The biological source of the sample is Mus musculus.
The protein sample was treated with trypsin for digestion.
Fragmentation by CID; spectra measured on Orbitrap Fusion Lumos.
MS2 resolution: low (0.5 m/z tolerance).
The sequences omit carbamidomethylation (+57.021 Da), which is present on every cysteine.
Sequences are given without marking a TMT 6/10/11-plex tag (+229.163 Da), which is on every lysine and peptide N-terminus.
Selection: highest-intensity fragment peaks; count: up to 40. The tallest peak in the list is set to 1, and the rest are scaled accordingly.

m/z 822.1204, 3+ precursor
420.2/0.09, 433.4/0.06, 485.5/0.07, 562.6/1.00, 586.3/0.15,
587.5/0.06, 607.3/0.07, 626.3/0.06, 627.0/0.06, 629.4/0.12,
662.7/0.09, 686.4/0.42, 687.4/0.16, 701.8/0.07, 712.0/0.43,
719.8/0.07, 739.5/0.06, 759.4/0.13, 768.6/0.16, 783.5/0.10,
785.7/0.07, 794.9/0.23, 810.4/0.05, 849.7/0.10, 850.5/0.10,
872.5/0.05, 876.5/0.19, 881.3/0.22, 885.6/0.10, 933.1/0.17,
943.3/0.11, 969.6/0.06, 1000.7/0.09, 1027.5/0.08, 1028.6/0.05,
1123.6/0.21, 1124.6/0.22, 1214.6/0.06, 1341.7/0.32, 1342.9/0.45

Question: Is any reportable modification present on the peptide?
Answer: Modifications to report: none.

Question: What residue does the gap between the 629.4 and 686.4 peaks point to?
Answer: The distance between the peaks is 57.0, which fits the residue mass of glycine (G), 57.0.

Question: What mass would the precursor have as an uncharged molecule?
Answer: The expression (m/z − 1.00728) × 3 evaluates to 2463.339 Da.

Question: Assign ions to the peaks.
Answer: y2 +GK 433.4, y4 +PV 629.4, y5 +G 686.4, y7 +SV 872.5, y8 +P 969.6, y8++ 485.5, y10 +PG 1123.6, y10++ 562.6, y11++ +Q 626.3, b4 586.3, b8 1027.5, b10++ +GE 607.3, b11 +Q 1341.7, b13-H2O++ 739.5, y5 M+1 687.4, b8 M+1 1028.6

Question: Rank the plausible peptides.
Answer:
1. AATLPNTEGEQPGPSVGPVGK (prob. 99%)

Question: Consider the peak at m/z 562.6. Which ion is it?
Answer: The annotation at m/z 562.6 is y10++, which stands for the last 10 residues (PGPSVGPVGK), charge 2+.

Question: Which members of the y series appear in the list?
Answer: y2, y4, y5, y7, y8, y10 and y11.